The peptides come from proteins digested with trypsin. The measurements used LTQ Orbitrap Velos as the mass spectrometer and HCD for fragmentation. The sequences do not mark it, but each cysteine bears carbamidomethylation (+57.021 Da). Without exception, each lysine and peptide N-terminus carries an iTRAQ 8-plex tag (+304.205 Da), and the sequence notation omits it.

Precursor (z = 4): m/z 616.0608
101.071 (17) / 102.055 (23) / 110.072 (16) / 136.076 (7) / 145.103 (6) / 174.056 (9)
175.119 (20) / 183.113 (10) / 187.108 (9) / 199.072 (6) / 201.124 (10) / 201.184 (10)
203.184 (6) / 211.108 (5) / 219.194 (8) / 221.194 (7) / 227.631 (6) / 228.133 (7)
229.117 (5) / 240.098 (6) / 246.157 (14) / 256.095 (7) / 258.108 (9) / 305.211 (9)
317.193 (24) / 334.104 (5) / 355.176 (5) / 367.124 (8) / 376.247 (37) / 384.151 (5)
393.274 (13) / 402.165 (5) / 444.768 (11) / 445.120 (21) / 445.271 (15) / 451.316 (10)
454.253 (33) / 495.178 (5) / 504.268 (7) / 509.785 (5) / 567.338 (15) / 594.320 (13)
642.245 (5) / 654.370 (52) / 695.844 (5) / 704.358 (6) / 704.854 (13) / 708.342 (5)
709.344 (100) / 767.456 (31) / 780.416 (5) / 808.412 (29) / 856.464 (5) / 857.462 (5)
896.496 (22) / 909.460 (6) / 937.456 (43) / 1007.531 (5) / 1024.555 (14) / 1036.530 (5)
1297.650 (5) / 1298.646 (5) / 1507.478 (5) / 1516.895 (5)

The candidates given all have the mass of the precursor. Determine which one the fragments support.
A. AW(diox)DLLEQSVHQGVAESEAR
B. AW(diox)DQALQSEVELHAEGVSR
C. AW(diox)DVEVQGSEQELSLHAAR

Candidate C. b and y ions matched to peaks: 5 for A, 4 for B and 17 for C.

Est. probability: 90%
Peak annotations:
101.071 → immonium Q
102.055 → immonium E
110.072 → immonium H
175.119 → y1
183.113 → internal-LS-H2O
201.124 → internal-LS
211.108 → internal-VE-H2O
227.631 → y4++
228.133 → internal-VQ
229.117 → internal-VE
240.098 → internal-EQ-H2O
246.157 → y2
258.108 → internal-EQ
305.211 → whole tag
317.193 → y3
334.104 → internal-W(diox)D
376.247 → b1
402.165 → internal-QGSE
454.253 → y4
504.268 → y9-NH3++
567.338 → y5
594.320 → b2
654.370 → y6
704.358 → y13-H2O++
709.344 → b3
767.456 → y7
780.416 → a4
808.412 → b4
896.496 → y8
909.460 → a5
937.456 → b5
1007.531 → y9-NH3
1024.555 → y9
1036.530 → b6
1297.650 → y12
1298.646 → y12 isotope